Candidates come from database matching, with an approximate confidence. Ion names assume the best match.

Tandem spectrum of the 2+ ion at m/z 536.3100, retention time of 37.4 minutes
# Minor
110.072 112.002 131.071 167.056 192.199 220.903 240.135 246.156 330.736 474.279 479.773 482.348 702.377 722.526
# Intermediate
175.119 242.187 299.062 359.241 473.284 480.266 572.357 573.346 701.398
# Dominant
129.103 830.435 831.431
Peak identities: 175.119: y1; 246.156: y2; 359.241: y3; 473.284: y4; 572.357: y5; 701.398: y6; 830.435: y7; 479.773: y8++; 242.187: b2
Peptide matches:
1. LKEEVNIAR (prob. 0.90)
Molecular formula: C46H82N14O15; Explained intensity: 36%; Bond coverage: 8 of 8; From protein: Neuronal-specific septin-3 (SEPTIN3, Q9UH03); Protein positions: 154-162; Species: Homo sapiens; Measured neutral mass: 1070.605 Da; Residues the ladder does not order: none

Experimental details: Taxonomy: Homo sapiens. Note that fragmentation was by HCD.